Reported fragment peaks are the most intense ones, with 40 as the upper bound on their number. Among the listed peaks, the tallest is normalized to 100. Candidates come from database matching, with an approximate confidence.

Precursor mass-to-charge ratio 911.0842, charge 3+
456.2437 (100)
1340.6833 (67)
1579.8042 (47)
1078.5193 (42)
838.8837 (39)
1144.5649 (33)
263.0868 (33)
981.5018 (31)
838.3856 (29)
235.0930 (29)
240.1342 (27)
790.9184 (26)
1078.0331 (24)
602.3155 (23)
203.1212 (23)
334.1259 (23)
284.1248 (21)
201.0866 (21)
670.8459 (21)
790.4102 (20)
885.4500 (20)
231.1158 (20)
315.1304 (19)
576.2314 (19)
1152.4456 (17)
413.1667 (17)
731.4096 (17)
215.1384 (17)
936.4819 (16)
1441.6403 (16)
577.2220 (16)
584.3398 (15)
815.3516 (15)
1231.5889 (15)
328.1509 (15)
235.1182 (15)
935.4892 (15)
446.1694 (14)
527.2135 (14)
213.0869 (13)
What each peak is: int AE = 201.0866; int PD = 213.0869; a2 = 235.0930; int PAA = 240.1342; b2 = 263.0868; int PDA = 284.1248; int AEN = 315.1304; b3 = 334.1259; int PDAE = 413.1667; int MAEN = 446.1694; y4 = 456.2437; int PDAEY = 576.2314; y5 = 584.3398; y11^2 = 670.8459; y6 = 731.4096; y14^2 = 790.4102; y14^2 M+1 = 790.9184; y8 = 981.5018; y19^2 = 1078.0331; y9 = 1144.5649; b10 = 1152.4456; y11 = 1340.6833; y14 = 1579.8042
Candidate: MMAENPDAEYPAAPVYSYFKPPDK
Probability: 0.90
Formula: C125H179N27O38S2 | Precursor mass error: -1.4 ppm | Share of listed intensity explained: 65% | Source protein: Probable RNA-binding protein 18 (RBM18, Q96H35) | Protein positions: 152-175 | Order not fixed by the main ion series: E4-N5, P6-Y10, P11-A13, P14-V15, S17-Y18, P21-K24

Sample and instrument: Sample from Homo sapiens. Conditions of this sample: strain: K562; treatment: none (nuclear proteome); extract: nuclear extract, FASP digest; method: label-free, SAX fractionation; fraction: SAX pH 3. Digestion enzyme: trypsin. MS2 fragmentation method: HCD.